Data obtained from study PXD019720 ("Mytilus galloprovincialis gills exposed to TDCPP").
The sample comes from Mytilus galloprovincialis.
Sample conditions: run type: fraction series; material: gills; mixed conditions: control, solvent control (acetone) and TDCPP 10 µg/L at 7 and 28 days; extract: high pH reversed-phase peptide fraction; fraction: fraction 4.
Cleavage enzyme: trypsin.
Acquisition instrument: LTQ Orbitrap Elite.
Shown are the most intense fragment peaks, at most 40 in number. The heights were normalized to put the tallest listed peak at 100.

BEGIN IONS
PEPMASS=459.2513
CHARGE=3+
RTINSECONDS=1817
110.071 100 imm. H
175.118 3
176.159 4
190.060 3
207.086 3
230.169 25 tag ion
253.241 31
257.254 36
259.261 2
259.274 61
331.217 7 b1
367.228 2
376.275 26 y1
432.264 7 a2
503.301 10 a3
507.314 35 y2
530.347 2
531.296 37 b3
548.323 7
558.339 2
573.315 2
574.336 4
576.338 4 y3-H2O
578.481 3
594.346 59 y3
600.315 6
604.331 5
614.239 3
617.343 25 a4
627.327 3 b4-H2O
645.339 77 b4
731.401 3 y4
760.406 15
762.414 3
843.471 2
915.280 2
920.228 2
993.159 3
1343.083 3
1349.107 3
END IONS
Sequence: (tmt)-TEANHSMK(tmt)
ID confidence: very strong
Modifications: a TMT 6/10/11-plex tag on the N-terminus and a TMT 6/10/11-plex tag on K8 | Formula: C52[13C]8H100N14[15N]2O18S | Precursor mass error: -0.8 ppm | Bonds covered: 6 of 7 | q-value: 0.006 | Protein: Large ribosomal subunit protein eL24 (MGAL_10B009541, A0A8B6C757) | Protein positions: 36-43 | Organism: Mytilus galloprovincialis | Precursor neutral mass: 1374.732 Da | Residues whose order the peaks leave open: E2-A3